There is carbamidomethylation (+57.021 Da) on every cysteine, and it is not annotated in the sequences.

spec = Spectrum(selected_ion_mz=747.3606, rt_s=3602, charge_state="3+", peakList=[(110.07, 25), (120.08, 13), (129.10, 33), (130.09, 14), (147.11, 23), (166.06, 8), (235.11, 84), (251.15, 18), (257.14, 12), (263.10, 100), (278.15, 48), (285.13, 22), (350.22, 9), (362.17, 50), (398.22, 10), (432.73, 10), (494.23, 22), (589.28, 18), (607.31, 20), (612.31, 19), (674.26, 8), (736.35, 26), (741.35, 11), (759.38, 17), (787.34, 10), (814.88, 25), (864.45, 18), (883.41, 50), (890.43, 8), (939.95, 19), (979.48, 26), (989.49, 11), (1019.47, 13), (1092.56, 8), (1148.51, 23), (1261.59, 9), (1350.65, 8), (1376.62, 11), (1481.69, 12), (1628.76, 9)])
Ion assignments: 147.11 y1 +K | 278.15 y2 +M | 494.23 y4 +SE | 607.31 y5 +I | 736.35 y6 +E | 864.45 y7 +K | 432.73 y7++ | 979.48 y8 +D | 1092.56 y9 +I | 1350.65 y11 +EE | 1481.69 y12 +M | 741.35 y12++ | 1628.76 y13 +F | 814.88 y13++ | 883.41 y14++ +H | 939.95 y15++ +I | 989.49 y16++ +V | 263.10 b2 +DF | 362.17 b3 +V | 612.31 b5 +IH | 759.38 b6 +F | 890.43 b7 +M | 1019.47 b8 +E | 1148.51 b9 +E | 1261.59 b10 +I | 1376.62 b11 +D | 129.10 y1-H2O | 130.09 y1-NH3 | 235.11 a2 | 251.15 int. IH | 257.14 int. HF-CO | 285.13 int. HF | 350.22 int. VIH | 398.22 int. IHF | 110.07 imm. H | 120.08 imm. F
Likeliest peptide: DFVIHFMEEIDKEISEMK, probability 99%
Formula: C100H154N22O32S2 | Monoisotopic mass: 2239.0541 Da | Error: +2.6 ppm | Explained intensity: 95% | Bond coverage: 15 of 17 | Protein: Actin-related protein 2/3 complex subunit 4 (ARPC4, P59998) | Position in protein: 133-150 | Taxon: Homo sapiens | Measured neutral mass: 2239.060 Da | Residues the ladder does not order: D1-F2, S15-E16

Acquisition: The biological material was derived from Homo sapiens. Fragmentation | HCD.